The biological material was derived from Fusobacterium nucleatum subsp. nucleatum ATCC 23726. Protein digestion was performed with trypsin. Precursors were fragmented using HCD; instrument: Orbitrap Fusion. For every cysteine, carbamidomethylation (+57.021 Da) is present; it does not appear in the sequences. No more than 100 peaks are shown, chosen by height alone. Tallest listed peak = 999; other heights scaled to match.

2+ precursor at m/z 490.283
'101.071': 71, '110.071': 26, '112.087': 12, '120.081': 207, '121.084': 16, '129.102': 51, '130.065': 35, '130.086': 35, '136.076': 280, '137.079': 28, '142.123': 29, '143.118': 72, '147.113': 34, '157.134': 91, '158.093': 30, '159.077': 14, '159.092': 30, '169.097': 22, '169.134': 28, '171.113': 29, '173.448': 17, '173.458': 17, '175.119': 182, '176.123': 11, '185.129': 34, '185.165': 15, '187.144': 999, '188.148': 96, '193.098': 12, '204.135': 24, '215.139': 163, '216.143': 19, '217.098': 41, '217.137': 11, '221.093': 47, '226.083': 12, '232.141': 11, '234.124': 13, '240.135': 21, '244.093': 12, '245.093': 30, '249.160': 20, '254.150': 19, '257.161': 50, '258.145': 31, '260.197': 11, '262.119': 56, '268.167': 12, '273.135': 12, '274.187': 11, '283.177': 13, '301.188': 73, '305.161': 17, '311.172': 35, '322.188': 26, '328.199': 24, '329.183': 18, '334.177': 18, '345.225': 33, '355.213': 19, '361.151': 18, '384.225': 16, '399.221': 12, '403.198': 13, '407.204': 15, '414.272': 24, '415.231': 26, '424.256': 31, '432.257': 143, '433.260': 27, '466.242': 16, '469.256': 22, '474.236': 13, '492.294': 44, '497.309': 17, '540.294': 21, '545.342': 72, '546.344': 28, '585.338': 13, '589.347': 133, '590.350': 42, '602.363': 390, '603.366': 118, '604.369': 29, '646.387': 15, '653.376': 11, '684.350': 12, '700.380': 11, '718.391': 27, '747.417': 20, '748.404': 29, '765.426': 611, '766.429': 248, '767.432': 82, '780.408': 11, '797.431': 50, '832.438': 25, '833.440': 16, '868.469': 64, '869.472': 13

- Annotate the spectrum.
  {"175.119": "y1", "274.187": "y2", "345.225": "y3", "432.257": "y4", "545.342": "y5", "602.363": "y6", "765.426": "y7", "215.139": "b2", "158.093": "y1-NH3", "257.161": "y2-NH3", "328.199": "y3-NH3", "415.231": "y4-NH3", "585.338": "y6-NH3", "747.417": "y7-H2O", "748.404": "y7-NH3", "187.144": "a2", "143.118": "int GL-CO", "159.077": "int SA", "171.113": "int GL", "193.098": "int YG-CO", "221.093": "int YG", "240.135": "int GLS-H2O", "258.145": "int GLS", "329.183": "int GLSA", "334.177": "int LYG", "112.087": "imm(R-NH3)", "136.076": "imm(Y)", "137.079": "imm(Y) isotope", "176.123": "y1 isotope", "188.148": "a2 isotope", "216.143": "b2 isotope", "433.260": "y4 isotope", "546.344": "y5 isotope", "603.366": "y6 isotope", "604.369": "y6 2nd isotope", "766.429": "y7 isotope", "767.432": "y7 2nd isotope"}

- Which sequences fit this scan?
  TLYGLSAVR - 99%

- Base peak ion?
  Assignment for m/z 187.144: a2, i.e. the first 2 residues (TL), charge 1+, minus CO.

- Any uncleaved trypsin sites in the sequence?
  Zero missed sites.

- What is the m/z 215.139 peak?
  m/z 215.139 represents b2, namely the first 2 residues (TL), charge 1+.

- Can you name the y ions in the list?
  y1, y2, y3, y4, y5, y6 and y7.